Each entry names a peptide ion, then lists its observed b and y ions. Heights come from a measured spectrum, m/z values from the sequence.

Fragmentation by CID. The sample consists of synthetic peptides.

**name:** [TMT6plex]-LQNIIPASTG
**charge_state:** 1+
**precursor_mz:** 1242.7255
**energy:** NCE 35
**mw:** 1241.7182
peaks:
471.313, 60 "b2"
585.356, 370 "b3"
698.440, 509 "b4"
811.524, 999 "b5"
908.577, 20 "b6"
979.614, 90 "b7"
1066.646, 70 "b8"
1167.693, 90 "b9"

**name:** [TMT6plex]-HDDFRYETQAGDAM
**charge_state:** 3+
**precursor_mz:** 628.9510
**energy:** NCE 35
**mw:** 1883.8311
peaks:
221.095, 30 "y2"
393.144, 10 "y4"
450.730, 20 "b5++"
464.181, 40 "y5"
482.256, 10 "b2"
532.262, 20 "b6++"
592.240, 40 "y6"
596.783, 320 "b7++"
597.283, 240 "b3"
647.307, 40 "b8++"
693.287, 20 "y7"
702.298, 20 "y12++"
711.336, 250 "b9++"
746.855, 300 "b10++"
775.365, 100 "b11++"
832.879, 719 "b12++"
868.397, 999 "b13++"

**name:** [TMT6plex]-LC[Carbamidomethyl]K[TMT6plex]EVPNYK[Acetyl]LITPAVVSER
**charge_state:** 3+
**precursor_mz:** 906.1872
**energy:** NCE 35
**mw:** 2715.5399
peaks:
343.254, 20 "b1"
391.194, 20 "y3"
430.775, 30 "b3++"
490.262, 40 "y4"
495.296, 300 "b4++"
503.285, 10 "b2"
544.831, 400 "b5++"
589.330, 20 "y5"
593.357, 20 "b6++"
627.874, 10 "y11++"
650.378, 130 "b7++"
660.367, 30 "y6"
709.406, 60 "y12++"
731.910, 220 "b8++"
757.420, 460 "y7"
814.954, 110 "y14++"
816.963, 999 "b9++"
858.468, 420 "y8"
860.543, 60 "b3"
864.488, 60 "y15++"
873.505, 709 "b10++"
930.047, 360 "b11++"
971.552, 529 "y9"
980.571, 230 "b12++"
989.585, 130 "b4"
1064.616, 30 "b14++"
1084.636, 370 "y10"
1088.654, 370 "b5"
1107.638, 20 "y17++"
1114.150, 10 "b15++"
1163.684, 20 "b16++"
1187.654, 50 "y18++"
1254.742, 130 "y11"
1271.721, 90 "b18++"
1299.750, 70 "b7"
1417.805, 50 "y12"
1462.813, 40 "b8"
1531.848, 10 "y13"
1628.901, 150 "y14"
1727.969, 10 "y15"

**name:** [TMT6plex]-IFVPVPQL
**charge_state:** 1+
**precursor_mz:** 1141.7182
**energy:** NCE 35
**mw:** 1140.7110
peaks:
343.254, 50 "b1"
357.213, 80 "y3"
490.323, 320 "b2"
553.334, 90 "y5"
589.391, 869 "b3"
652.403, 20 "y6"
686.444, 100 "b4"
785.512, 999 "b5"
799.471, 20 "y7"
1010.624, 180 "b7"

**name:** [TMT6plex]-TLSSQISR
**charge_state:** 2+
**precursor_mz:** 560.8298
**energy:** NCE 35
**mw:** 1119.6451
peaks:
175.119, 444 "y1"
252.150, 22 "y4++"
262.151, 133 "y2"
331.218, 566 "b1"
339.182, 11 "y6++"
375.235, 111 "y3"
444.302, 400 "b2"
503.294, 144 "y4"
531.334, 721 "b3"
590.326, 244 "y5"
618.366, 189 "b4"
677.358, 466 "y6"
746.425, 999 "b5"
790.442, 488 "y7"
859.509, 389 "b6"
946.541, 411 "b7"

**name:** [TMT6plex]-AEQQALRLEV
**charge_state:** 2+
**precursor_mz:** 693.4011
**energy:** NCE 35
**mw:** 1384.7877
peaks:
301.207, 75 "b1"
430.250, 189 "b2"
513.798, 471 "b7++"
516.314, 57 "y4"
558.308, 94 "b3"
570.340, 189 "b8++"
629.398, 57 "y5"
634.862, 999 "b9++"
686.367, 75 "b4"
700.435, 38 "y6"
757.404, 189 "b5"
828.494, 57 "y7"
870.488, 151 "b6"
956.552, 189 "y8"
1085.595, 113 "y9"

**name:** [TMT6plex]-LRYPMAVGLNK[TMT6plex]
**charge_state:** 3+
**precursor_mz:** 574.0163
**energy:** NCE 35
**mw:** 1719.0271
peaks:
245.663, 20 "y2++"
250.181, 120 "b2++"
302.205, 30 "y3++"
330.716, 40 "y4++"
331.713, 40 "b3++"
343.254, 30 "b1"
376.276, 400 "y1"
380.239, 60 "b4++"
445.760, 210 "b5++"
481.278, 619 "b6++"
490.319, 809 "y2"
499.355, 70 "b2"
530.812, 509 "b7++"
559.323, 999 "b8++"
603.403, 290 "y3"
615.865, 539 "b9++"
660.424, 939 "y4"
662.419, 70 "b3"
672.887, 220 "b10++"
689.397, 80 "y10++"
759.471, 180 "b4"
830.530, 100 "y6"
890.512, 40 "b5"
961.549, 160 "b6"
1058.623, 40 "y8"
1060.617, 110 "b7"
1117.639, 100 "b8"
1230.723, 40 "b9"
1344.766, 10 "b10"

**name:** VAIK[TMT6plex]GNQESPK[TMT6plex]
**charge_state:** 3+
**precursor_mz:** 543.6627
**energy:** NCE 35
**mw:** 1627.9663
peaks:
237.168, 70 "y2++"
280.684, 70 "y3++"
284.197, 30 "b3"
321.231, 30 "b4++"
345.205, 20 "y4++"
349.742, 30 "b5++"
376.276, 240 "y1"
406.763, 50 "b6++"
409.234, 50 "y5++"
466.256, 140 "y6++"
470.793, 290 "b7++"
473.328, 999 "y2"
494.767, 60 "y7++"
535.314, 490 "b8++"
560.361, 659 "y3"
578.830, 220 "b9++"
627.356, 20 "b10++"
641.455, 100 "b4"
673.396, 250 "y8++"
689.403, 390 "y4"
698.476, 40 "b5"
729.938, 70 "y9++"
765.456, 20 "y10++"
812.519, 100 "b6"
817.462, 90 "y5"
940.578, 10 "b7"
988.526, 30 "y7"
1069.620, 10 "b8"

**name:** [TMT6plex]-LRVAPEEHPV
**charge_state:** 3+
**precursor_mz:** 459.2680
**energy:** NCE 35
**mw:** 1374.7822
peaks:
215.139, 310 "y2"
250.181, 10 "b2++"
354.172, 10 "y6++"
448.282, 100 "b6++"
481.241, 20 "y4"
499.355, 10 "b2"
512.803, 260 "b7++"
581.333, 999 "b8++"
610.283, 20 "y5"
707.336, 10 "y6"
1024.599, 50 "b7"